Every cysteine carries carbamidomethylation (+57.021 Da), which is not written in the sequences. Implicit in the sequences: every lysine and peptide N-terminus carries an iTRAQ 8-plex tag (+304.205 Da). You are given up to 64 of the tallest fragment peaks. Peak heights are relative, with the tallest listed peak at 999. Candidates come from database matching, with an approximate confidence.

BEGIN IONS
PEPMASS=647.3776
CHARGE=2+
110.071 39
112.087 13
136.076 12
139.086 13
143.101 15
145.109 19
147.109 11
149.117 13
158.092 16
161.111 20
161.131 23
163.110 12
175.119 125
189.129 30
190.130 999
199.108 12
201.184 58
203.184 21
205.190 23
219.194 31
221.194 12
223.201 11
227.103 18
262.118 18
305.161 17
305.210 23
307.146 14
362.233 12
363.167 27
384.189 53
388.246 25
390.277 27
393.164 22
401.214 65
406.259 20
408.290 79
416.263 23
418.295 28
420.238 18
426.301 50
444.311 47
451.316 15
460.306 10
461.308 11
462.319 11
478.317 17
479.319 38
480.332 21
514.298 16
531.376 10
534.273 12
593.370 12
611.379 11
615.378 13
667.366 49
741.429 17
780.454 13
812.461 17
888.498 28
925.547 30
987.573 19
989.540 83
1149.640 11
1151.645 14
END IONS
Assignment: TFNIIPER
Estimated confidence: 0.99
Precursor mass error: +0.9 ppm; Cleavages seen: 6 of 7; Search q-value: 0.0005; Precursor neutral mass: 1292.741 Da; Order taken from the database: P6-E7
Fragment assignments: 175.119 = y1; 401.214 = y3; 384.189 = y3-NH3; 667.366 = b3; 888.498 = y7; 305.210 = whole tag; 406.259 = b1; 741.429 = y6; 514.298 = y4; 158.092 = y1-NH3; 780.454 = b4; 112.087 = imm R-NH3

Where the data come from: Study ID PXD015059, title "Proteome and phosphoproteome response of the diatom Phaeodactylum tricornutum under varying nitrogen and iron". The biological source of the sample is Phaeodactylum tricornutum. The sample: material: cells. Digest: trypsin. The mass spectrometer was LTQ Orbitrap Velos.